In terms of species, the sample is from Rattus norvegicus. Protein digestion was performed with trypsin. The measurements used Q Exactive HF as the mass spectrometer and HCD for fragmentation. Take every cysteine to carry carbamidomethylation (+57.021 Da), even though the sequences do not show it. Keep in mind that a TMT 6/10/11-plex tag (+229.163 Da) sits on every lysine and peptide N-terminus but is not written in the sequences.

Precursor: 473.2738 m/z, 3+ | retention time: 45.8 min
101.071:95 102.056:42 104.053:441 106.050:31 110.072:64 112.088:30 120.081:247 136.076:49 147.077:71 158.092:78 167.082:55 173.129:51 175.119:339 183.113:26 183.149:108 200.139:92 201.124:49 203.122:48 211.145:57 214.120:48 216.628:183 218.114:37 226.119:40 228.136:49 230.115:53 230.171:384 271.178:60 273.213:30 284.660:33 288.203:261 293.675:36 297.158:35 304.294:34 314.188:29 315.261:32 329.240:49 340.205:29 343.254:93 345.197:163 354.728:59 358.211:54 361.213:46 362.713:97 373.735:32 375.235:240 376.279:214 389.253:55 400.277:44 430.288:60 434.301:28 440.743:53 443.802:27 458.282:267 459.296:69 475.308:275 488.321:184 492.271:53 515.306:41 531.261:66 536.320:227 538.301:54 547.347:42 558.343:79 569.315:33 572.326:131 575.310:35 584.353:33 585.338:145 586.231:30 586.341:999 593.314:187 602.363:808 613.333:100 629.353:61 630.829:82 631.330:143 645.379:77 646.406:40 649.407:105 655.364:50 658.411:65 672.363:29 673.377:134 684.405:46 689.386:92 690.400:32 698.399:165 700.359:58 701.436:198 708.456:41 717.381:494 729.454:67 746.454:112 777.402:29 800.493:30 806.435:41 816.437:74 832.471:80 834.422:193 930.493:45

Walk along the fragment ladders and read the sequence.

The 3+ precursor ion, m/z 473.2738, has neutral mass 1416.800 Da.

Starting from water plus a proton (19.018), the y series reads from the C-terminus:
y1 175.119: +156.101 = R
y2 288.203: +113.084 = L/I
y3 375.235: +87.032 = S
y4 488.321: +113.086 = L/I
y5 602.363: +114.042 = N
y6 701.436: +99.073 = V
y7 832.471: +131.035 = M
From: last y ion; to: whole peptide (MH+); difference: 585.34 = an open gap

The b ladder begins at 1.007 (a proton) and is read from the N-terminus:
b1 345.197: +344.190 = D with the terminal +229.16
b2 458.282: +113.085 = L/I
b3 586.341: +128.059 = Q
b4 717.381: +131.040 = M
b6 930.493: +213.112 = tentatively G + R, or N + V, order unknown

Match = DLQMVNISLR, mass (calc.) = 1416.796 Da. Note that the steps do not separate L from I.

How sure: 0.99
Interpreted peaks:
ion	m/z
imm. Q	101.071
imm. M	104.053
imm. R-NH3	112.088
y1-NH3	158.092
internal IS-CO	173.129
y1	175.119
internal IS-H2O	183.113
internal NI-CO	200.139
internal IS	201.124
internal VN	214.120
internal NI	228.136
tag ion	230.171
y2-NH3	271.178
y2	288.203
b1	345.197
y3-NH3	358.211
y3	375.235
a2	430.288
b2	458.282
y4	488.321
a3	558.343
b3-NH3	569.315
y5-H2O	584.353
y5-NH3	585.338
b3	586.341
y5	602.363
y6-NH3	684.405
a4	689.386
b4-NH3	700.359
y6	701.436
b4	717.381
y7	832.471
b6	930.493
Probably mixed in: VEGGTPLFTLR (3+, m/z 473.61): y3 389.253, b3 515.306, y4 536.320, b4 572.326, y5 649.407, b5 673.377, y6 746.454